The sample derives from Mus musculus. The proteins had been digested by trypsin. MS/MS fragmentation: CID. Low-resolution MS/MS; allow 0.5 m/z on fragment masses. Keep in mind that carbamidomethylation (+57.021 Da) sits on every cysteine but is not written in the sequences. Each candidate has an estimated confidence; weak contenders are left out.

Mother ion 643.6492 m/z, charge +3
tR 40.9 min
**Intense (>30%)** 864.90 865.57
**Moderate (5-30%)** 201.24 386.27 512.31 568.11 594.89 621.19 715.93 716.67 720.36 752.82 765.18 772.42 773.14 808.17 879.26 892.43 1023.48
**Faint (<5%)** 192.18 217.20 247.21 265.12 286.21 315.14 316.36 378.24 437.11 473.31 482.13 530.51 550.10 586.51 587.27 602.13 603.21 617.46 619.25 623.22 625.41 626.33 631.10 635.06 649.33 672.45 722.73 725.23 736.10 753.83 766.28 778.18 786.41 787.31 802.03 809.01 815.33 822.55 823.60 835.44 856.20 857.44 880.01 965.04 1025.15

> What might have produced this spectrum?
TVNALEIELQAQHCM(+15.99)R [firm, 99%]

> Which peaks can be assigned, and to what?
- b2, 201.24
- b3, 315.14
- b4, 386.27
- y9²⁺, 594.89
- y4, 619.25
- y12²⁺, 772.42
- y14²⁺, 864.90